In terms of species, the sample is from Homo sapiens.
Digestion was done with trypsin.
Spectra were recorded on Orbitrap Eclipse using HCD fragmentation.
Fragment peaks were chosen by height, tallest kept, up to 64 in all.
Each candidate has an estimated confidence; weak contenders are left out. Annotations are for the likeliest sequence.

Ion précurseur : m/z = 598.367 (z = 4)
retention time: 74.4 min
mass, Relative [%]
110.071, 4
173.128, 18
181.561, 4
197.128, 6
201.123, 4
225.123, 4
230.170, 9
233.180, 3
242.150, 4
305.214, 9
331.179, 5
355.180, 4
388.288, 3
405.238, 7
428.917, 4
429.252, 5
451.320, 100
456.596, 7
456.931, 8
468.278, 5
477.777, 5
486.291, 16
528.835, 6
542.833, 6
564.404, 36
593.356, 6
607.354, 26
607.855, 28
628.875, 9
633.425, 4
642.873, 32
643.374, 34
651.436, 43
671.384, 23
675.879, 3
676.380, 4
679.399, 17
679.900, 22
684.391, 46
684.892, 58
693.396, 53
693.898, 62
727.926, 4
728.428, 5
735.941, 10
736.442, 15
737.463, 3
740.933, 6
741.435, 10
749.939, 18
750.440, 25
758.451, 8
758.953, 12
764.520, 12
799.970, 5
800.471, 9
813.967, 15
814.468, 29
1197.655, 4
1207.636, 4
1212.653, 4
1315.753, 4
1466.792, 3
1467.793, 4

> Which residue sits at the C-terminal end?
It is lysine (K).

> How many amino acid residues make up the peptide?
Its length is 15 residues.

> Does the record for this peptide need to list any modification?
Yes, specifically a TMTpro tag on the N-terminus and a TMTpro tag on K15.

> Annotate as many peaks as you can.
451.32 y1 +K[+304.2071]; 564.40 y2 +L; 651.44 y3 +S; 764.52 y4 +L; 468.28 b1 +[+304.2071]-Y; 737.46 b3 +LR; 486.29 b5^2 +PH; 542.83 b6^2 +L; 607.35 b7^2 +E; 405.24 b7^3; 642.87 b8^2 +A; 428.92 b8^3; 693.40 b9^2 +T; 749.94 b10^2 +L; 813.97 b11^2 +Q; 633.43 y3-18; 477.78 b5-17^2; 684.39 b9-18^2; 740.93 b10-18^2; 173.13 internal-LS-28; 201.12 internal-LS; 242.15 internal-LQ; 110.07 imm. H; 305.21 whole tag; 429.25 b8^3 13C; 607.86 b7^2 13C; 643.37 b8^2 13C; 684.89 b9-18^2 13C; 693.90 b9^2 13C; 741.44 b10-18^2 13C; 750.44 b10^2 13C; 814.47 b11^2 13C

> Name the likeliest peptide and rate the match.
[+304.2071]-YLRPHLEATLQLSLK[+304.2071]
Confidence: confident, 99%
Alternative assignments: none

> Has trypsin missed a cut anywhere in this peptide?
No missed cleavages.

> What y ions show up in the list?
y1, y2, y3 and y4.